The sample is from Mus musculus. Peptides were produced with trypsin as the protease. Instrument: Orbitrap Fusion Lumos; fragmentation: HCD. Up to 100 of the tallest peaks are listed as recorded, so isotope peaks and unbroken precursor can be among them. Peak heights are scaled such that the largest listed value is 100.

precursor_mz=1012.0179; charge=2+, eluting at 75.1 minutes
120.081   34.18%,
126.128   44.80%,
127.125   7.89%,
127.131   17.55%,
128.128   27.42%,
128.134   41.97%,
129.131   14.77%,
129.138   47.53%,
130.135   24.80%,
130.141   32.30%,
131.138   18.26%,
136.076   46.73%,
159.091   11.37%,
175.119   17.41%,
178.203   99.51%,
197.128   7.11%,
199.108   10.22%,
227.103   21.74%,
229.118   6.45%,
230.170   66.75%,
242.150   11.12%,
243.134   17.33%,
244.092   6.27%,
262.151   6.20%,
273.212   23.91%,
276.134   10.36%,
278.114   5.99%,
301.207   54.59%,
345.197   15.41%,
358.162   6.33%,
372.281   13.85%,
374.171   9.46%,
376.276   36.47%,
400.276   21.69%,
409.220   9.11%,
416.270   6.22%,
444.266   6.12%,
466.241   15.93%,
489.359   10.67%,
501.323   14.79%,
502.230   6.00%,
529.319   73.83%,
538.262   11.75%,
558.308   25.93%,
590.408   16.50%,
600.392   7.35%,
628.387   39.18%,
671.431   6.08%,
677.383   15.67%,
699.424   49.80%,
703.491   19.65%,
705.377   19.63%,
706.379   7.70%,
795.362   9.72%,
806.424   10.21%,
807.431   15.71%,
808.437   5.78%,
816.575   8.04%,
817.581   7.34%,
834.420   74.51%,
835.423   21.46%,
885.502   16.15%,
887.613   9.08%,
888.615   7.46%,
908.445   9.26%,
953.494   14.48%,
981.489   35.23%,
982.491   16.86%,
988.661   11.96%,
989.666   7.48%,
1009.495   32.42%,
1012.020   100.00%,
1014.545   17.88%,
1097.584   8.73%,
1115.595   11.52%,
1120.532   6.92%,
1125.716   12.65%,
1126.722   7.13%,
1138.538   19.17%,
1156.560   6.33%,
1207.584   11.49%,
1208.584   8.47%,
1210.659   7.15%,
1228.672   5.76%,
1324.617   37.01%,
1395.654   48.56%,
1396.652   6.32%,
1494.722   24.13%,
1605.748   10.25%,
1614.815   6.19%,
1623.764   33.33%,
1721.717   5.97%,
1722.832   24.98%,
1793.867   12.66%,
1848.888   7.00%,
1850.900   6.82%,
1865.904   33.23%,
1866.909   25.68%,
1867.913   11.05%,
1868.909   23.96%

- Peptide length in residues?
  Its length is 15 residues.

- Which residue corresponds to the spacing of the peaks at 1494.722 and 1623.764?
  Delta = 129.042; match: glutamate (E) (residue mass 129.043).

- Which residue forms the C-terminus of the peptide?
  R = arginine.

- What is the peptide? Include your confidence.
  * (+229.16)-AVEVAWETLQEEFSR, probability 0.99

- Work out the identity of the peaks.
  120.081	immonium F
126.128	reporter
127.125	reporter
127.131	reporter
128.128	reporter
128.134	reporter
129.131	reporter
129.138	reporter
130.135	reporter
130.141	reporter
131.138	reporter
159.091	immonium W
175.119	y1
229.118	internal-VE
230.170	cleaved tag
242.150	internal-LQ
262.151	y2
273.212	a1
301.207	b1
372.281	a2
400.276	b2
409.220	y3
501.323	a3
529.319	b3
538.262	y4
600.392	a4
628.387	b4
671.431	a5
699.424	b5
795.362	y6
885.502	b6
908.445	y7
1009.495	y8
1012.020	prec^2
1014.545	b7
1097.584	b8-H2O
1115.595	b8
1120.532	y9-H2O
1138.538	y9
1210.659	b9-H2O
1228.672	b9
1324.617	y10
1395.654	y11
1396.652	y11 M+1
1494.722	y12
1605.748	y13-H2O
1614.815	b12
1623.764	y13
1722.832	y14